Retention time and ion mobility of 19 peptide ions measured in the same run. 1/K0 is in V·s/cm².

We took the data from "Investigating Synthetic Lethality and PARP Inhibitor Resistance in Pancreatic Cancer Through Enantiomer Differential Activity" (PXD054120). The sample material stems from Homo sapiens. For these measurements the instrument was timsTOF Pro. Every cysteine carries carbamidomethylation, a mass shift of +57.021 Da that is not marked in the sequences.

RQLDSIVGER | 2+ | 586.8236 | 20.3 min | 0.911
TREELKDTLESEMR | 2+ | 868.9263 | 25.6 min | 1.073
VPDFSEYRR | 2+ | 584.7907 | 22.9 min | 0.895
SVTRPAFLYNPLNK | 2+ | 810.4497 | 35.0 min | 1.094
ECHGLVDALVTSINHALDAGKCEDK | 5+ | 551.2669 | 49.6 min | 0.860
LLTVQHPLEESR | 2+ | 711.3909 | 24.3 min | 1.005
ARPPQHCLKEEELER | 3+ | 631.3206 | 14.6 min | 0.845
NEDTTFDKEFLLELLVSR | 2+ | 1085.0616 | 55.4 min | 1.236
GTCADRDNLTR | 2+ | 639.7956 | 12.3 min | 0.924
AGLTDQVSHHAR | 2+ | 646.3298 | 13.9 min | 0.966
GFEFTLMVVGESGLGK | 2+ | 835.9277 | 58.8 min | 1.070
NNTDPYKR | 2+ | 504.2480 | 10.4 min | 0.831
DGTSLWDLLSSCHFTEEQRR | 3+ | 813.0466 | 47.0 min | 1.004
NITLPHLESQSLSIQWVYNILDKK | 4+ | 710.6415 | 54.7 min | 1.012
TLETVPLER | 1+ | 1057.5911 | 27.4 min | 1.218
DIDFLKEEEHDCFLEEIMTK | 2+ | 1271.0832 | 50.1 min | 1.301
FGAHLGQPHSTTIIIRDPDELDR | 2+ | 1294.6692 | 30.8 min | 1.275
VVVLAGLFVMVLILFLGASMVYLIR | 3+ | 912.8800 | 59.3 min | 1.189
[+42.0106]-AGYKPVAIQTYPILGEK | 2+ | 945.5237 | 42.3 min | 1.188